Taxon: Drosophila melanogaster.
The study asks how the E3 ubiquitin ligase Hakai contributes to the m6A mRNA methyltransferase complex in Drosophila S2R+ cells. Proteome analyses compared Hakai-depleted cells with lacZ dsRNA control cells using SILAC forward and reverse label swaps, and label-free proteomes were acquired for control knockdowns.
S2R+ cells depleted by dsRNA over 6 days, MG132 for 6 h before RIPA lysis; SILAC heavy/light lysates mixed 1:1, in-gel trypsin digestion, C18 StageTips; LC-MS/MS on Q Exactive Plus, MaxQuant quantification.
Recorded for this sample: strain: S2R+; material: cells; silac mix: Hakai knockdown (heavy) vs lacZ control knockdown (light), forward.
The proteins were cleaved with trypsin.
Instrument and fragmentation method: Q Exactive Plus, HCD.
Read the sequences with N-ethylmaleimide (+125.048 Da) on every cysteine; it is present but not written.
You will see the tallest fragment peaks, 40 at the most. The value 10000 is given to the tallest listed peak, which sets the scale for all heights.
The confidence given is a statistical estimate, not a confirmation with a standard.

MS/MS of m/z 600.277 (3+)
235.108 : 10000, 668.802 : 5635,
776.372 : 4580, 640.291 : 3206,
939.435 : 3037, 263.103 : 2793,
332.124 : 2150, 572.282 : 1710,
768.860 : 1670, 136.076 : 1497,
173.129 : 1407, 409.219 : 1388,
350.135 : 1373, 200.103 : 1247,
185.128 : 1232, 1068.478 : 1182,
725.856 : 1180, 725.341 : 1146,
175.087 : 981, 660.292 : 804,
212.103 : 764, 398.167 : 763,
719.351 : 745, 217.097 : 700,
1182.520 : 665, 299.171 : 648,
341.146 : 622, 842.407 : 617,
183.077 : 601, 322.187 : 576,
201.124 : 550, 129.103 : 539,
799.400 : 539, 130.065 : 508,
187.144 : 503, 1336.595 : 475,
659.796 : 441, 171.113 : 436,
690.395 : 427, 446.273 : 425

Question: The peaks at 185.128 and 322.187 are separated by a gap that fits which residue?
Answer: The gap amounts to 137.059; the matching residue is histidine (H) at residue mass 137.059.

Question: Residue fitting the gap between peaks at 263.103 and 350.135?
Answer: Observed 87.032, residue mass 87.032, matched to serine (S).

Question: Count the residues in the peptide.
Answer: Residues: 15.

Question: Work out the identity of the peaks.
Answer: [(136.076, "immonium Y"), (171.113, "internal LG"), (173.129, "internal SL-CO"), (185.128, "y1"), (201.124, "internal SL"), (212.103, "internal PN"), (235.108, "a2"), (263.103, "b2"), (322.187, "y2"), (332.124, "b3-H2O"), (341.146, "internal PNE"), (350.135, "b3"), (398.167, "internal GPNE"), (409.219, "y3"), (572.282, "y4"), (640.291, "y10²⁺"), (659.796, "y11-H2O²⁺"), (660.292, "y11-NH3²⁺"), (668.802, "y11²⁺"), (719.351, "y5"), (725.341, "y12²⁺"), (768.860, "y13²⁺"), (776.372, "y6"), (939.435, "y7"), (1068.478, "y8"), (1182.520, "y9"), (1336.595, "y11")]

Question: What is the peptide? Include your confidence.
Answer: DFSLGPNEYGFYSHR[Label:13C(6)15N(4)]
ID confidence: firm

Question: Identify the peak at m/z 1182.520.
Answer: For m/z 1182.520, the assignment is y9: the last 9 residues (NEYGFYSHR), charge 1+.

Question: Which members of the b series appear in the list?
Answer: b2 and b3.

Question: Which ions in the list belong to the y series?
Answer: y1, y2, y3, y4, y5, y6, y7, y8, y9, y10, y11, y12 and y13.